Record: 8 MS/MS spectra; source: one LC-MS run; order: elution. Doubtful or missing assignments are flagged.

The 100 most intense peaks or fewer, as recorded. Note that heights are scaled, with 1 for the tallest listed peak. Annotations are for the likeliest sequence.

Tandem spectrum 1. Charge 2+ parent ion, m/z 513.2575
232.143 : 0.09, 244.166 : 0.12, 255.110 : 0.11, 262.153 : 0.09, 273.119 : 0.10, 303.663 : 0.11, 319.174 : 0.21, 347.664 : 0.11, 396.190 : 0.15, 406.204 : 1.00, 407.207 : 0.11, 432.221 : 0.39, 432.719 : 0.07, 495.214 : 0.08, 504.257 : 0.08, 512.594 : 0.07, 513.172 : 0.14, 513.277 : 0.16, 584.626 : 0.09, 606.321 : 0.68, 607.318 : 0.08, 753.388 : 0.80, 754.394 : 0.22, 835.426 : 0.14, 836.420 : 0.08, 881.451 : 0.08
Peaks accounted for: 262.153 = y(2); 319.174 = y(3); 406.204 = y(4); 606.321 = y(5); 303.663 = y(5)++; 753.388 = y(6); 881.451 = y(7); 273.119 = b(3); 432.221 = y(7)-H2O++; 255.110 = b(3)-H2O; 407.207 = y(4) 13C; 432.719 = y(7)-H2O++ 13C; 754.394 = y(6) 13C
Leading candidate: GSQFK[Lactyl]SGSR
Posterior probability: 90%
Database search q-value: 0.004

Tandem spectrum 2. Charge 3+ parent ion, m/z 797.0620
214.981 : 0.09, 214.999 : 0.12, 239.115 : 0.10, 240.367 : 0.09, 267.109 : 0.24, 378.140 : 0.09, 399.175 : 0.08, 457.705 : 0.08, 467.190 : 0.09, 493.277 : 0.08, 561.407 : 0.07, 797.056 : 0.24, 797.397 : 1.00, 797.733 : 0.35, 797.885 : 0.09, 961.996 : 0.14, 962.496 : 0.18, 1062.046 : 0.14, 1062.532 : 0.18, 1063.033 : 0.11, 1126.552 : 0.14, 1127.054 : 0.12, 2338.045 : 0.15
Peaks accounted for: no assignments
Leading candidate: none found

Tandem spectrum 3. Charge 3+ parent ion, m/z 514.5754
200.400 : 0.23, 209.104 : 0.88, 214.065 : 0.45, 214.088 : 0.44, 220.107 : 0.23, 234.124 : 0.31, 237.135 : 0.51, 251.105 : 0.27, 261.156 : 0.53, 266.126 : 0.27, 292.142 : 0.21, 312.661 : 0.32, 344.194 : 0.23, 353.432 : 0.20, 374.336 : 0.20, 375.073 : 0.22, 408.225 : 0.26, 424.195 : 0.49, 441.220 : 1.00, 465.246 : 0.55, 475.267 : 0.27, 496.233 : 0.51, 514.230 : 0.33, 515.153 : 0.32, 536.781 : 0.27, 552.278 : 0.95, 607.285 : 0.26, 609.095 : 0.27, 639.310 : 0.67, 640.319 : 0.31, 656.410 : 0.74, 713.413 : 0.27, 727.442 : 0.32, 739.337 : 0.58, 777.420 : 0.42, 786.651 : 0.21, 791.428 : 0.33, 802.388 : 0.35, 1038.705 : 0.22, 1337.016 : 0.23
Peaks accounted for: 261.156 = y(3); 408.225 = y(4); 465.246 = y(5); 552.278 = y(6); 639.310 = y(7); 209.104 = b(2); 424.195 = b(4); 312.661 = b(5)++; 739.337 = b(6); 607.285 = b(5)-NH3; 640.319 = y(7) 13C
Leading candidate: HASQK[Lactyl]DYSSGFGGK via the M+1 peak
Posterior probability: 90%
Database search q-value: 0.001

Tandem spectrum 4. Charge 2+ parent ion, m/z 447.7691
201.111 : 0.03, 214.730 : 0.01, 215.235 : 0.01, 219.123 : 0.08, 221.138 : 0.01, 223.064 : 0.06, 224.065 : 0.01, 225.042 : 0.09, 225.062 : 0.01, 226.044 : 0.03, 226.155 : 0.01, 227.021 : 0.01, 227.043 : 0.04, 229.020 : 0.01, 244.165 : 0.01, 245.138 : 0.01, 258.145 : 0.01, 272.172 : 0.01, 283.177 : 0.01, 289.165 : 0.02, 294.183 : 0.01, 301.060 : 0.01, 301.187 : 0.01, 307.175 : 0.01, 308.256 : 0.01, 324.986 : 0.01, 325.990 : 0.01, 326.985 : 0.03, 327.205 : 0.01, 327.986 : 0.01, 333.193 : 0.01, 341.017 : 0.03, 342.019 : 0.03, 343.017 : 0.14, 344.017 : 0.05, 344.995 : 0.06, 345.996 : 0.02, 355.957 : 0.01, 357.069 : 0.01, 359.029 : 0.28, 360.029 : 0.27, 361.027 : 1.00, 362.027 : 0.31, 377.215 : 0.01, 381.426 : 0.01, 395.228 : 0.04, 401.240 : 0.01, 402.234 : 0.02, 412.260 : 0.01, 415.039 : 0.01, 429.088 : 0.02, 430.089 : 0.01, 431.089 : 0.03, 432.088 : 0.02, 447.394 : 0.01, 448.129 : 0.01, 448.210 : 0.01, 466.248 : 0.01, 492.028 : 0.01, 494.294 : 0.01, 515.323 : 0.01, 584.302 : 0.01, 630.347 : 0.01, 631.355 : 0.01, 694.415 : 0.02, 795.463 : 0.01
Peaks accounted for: 494.294 = y(3); 694.415 = y(5); 795.463 = y(6); 401.240 = b(4)
Leading candidate: VTSLKFK[Lactyl]
Posterior probability: 25%
Also possible: VTSLK[Lactyl]FK [10%]
Too few site-determining ions to place the modification firmly.

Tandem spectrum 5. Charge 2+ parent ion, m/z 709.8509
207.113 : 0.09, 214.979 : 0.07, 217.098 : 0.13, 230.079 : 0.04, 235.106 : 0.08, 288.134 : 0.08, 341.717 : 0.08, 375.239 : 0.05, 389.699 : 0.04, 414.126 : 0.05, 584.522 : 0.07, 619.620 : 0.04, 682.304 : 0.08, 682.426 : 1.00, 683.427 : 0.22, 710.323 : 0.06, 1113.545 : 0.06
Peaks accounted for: 375.239 = y(2); 682.426 = y(5); 1113.545 = y(10); 235.106 = b(2); 217.098 = b(2)-H2O; 288.134 = b(3)-H2O; 207.113 = a(2); 230.079 = internal GGD; 683.427 = y(5) 13C
Leading candidate: FSAGGDSDPPLK[Lactyl]R
Posterior probability: 35%

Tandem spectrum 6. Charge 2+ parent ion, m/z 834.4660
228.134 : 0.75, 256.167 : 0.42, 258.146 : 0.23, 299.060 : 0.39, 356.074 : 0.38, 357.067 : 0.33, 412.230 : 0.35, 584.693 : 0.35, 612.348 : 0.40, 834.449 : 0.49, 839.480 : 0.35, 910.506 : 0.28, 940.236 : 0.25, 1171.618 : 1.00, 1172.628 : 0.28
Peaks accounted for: 412.230 = y(3); 612.348 = y(4); 839.480 = y(6); 910.506 = y(7); 1171.618 = y(9); 256.167 = b(3); 258.146 = y(2)-NH3; 228.134 = internal VQ; 1172.628 = y(9) 13C
Leading candidate: GVVQLFNAVQK[Lactyl]HQK
Posterior probability: 40%

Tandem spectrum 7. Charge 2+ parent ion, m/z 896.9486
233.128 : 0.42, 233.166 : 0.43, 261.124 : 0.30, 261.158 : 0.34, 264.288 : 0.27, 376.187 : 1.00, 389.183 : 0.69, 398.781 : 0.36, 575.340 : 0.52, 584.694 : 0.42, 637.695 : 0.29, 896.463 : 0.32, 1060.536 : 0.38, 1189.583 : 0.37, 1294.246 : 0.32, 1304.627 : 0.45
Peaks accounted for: 575.340 = y(4); 1060.536 = y(9); 1189.583 = y(10); 1304.627 = y(11); 261.158 = b(2); 376.187 = b(3); 233.166 = a(2)
Leading candidate: IFDIDEAEEGVK[Lactyl]DLK
Posterior probability: 35%

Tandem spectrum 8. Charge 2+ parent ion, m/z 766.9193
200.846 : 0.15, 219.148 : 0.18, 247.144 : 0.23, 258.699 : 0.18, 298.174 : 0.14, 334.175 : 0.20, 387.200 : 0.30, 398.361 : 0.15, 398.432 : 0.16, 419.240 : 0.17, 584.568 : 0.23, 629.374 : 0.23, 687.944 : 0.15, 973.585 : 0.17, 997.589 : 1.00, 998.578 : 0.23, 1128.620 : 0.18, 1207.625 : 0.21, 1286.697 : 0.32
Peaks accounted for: 419.240 = y(3); 629.374 = y(5); 997.589 = y(8); 1128.620 = y(9); 1286.697 = y(11); 247.144 = b(2); 334.175 = b(3); 387.200 = b(4)-H2O; 219.148 = a(2); 298.174 = internal PK[Lactyl]
Leading candidate: FVSAMPK[Lactyl]APIPFR
Posterior probability: 90%
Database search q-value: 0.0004

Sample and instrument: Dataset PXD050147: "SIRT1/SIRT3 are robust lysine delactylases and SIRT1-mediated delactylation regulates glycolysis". The sample was taken from Homo sapiens. Recorded for this sample: strain: HepG2; material: cells; health: hepatoblastoma; genotype: SIRT1 knockout; extract: lysine lactylation peptide enrichment (pan anti-Kla). Cleaved with trypsin. Acquisition details: instrument Q Exactive HF, fragmentation HCD.